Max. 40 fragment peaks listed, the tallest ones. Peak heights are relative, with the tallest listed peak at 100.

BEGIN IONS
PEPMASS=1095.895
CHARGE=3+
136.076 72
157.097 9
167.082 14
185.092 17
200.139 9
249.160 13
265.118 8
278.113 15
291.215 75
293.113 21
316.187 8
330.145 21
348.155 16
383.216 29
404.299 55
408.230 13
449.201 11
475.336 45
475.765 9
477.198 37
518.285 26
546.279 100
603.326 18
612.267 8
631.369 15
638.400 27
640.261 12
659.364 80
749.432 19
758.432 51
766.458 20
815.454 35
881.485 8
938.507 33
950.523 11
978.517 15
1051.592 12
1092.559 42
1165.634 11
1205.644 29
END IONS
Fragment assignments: {"136.076": "immonium Y", "157.097": "int(VG)", "167.082": "int(PS-H2O)", "185.092": "int(PS)", "265.118": "int(YE-CO)", "278.113": "int(YN)", "291.215": "y1", "293.113": "int(YE)", "330.145": "int(PSY-H2O)", "348.155": "int(PSY)", "383.216": "b2", "404.299": "y2", "408.230": "b6++", "475.336": "y3", "477.198": "int(PSYE)", "518.285": "a3", "546.279": "b3", "603.326": "b9++", "631.369": "a4", "638.400": "y4", "640.261": "int(PSYEY)", "659.364": "b4", "749.432": "y5-NH3", "758.432": "b5", "766.458": "y5", "815.454": "b6", "881.485": "y6", "938.507": "y7", "950.523": "a7", "978.517": "b7", "1051.592": "y8", "1092.559": "b8", "1165.634": "y9", "1205.644": "b9"}
Rank 1: (+144.10)-THYIVGYNLPSYEYLYNLGDQYALK(+144.10)
Certainty: very high
Alternatives: none in contention
Elemental formula: C150[13C]6H225N33[15N]2O43
Bonds covered: 17 of 24
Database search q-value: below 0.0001
Precursor neutral mass: 3284.663 Da
Residues the ladder does not order: T1-H2, P10-Y16

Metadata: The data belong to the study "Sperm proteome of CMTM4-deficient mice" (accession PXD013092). The sample material stems from Mus musculus. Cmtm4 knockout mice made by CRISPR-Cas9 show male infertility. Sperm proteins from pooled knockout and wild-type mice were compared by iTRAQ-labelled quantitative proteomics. Recorded for this sample: material: sperm; itraq mix: Cmtm4 knockout and wild type. The protease used was trypsin. Instrument | Q Exactive.